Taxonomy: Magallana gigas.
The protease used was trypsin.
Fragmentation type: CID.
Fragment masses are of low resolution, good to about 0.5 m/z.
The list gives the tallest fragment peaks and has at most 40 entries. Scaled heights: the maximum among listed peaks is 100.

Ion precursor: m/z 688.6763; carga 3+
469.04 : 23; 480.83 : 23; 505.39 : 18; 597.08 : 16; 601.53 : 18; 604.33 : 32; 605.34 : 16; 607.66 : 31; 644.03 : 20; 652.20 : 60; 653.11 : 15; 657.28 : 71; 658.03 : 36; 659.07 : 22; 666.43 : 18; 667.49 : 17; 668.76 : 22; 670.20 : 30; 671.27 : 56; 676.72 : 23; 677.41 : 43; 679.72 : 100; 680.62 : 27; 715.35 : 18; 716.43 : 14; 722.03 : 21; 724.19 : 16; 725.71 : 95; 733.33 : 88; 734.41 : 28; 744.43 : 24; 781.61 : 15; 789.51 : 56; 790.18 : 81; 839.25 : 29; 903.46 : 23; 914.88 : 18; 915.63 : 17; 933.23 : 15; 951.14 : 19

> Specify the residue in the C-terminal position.
K, lysine.

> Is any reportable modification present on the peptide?
No modifications to list.

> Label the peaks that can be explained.
604.33 -> y(6); 733.33 -> y(7) +E; 480.83 -> y(9)++ +KV; 601.53 -> y(11)++ +LQ; 652.20 -> y(12)++ +T; 725.71 -> y(13)++ +F; 789.51 -> y(14)++ +Q; 839.25 -> y(15)++ +V; 903.46 -> y(16)++ +E; 666.43 -> b(11)++; 715.35 -> y(7)-H2O; 722.03 -> b(12)-H2O++; 605.34 -> y(6) 13C; 734.41 -> y(7) 13C

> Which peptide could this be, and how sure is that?
EEEVQFTLQKVEEEGAAK - high, 99%

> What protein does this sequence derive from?
Myosin heavy chain, non-muscle (CGI_10008717, K1QXX7), residues 853 to 870.

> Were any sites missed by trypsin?
The sequence shows 1: after K10.

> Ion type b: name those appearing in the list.
b11.